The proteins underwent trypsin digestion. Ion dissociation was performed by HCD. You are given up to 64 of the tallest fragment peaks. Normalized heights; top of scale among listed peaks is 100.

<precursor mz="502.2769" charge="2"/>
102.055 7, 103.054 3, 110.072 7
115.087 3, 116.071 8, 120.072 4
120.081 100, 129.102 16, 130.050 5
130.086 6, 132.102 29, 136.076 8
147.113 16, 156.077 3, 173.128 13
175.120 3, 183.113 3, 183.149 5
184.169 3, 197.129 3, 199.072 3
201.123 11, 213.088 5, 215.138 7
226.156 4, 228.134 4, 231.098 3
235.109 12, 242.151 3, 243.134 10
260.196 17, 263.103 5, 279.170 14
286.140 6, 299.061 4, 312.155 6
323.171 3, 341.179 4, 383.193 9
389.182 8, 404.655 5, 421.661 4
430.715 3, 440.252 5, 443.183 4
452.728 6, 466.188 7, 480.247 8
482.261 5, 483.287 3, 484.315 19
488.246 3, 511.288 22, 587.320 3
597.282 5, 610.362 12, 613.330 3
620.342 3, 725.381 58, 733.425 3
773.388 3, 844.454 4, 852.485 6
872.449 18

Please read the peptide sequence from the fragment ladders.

The precursor sits at m/z 502.2769 with charge 2+, so the neutral mass is 1002.539 Da.

The b series goes from the N-terminus, and its starting value is a proton (1.007):
b2 226.156: +225.149 = a mass that would fit K + P
b3 341.179: +115.023 = D
b4 440.252: +99.073 = V
b5 511.288: +71.036 = A
b6 610.362: +99.074 = V
b7 725.381: +115.019 = D
b8 872.449: +147.068 = F
(MH+ - H2O) less the final b ion: 113.09 = L/I

So far the sequence reads {225.149}DVAVDFL, with masses in place of the unread parts. Each L may be isoleucine.

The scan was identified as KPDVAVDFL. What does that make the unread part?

KP accounts for the 225.149 gap (calc. 225.148).
Peptide mass: 1002.539 Da (calculated).

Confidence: high, 99%
Peak identities:
imm. F 120.08
b7 725.38
y1 132.10
b5 511.29
b8 872.45
y2 279.17
DF-CO internal 235.11
b6 610.36
PDVA internal 383.19
PDV internal 312.16
DVA internal 286.14
PD internal 213.09
PDVAV internal 482.26
b4 440.25
DF internal 263.10
b2 226.16
b3 341.18
a8 844.45
b3-H2O 323.17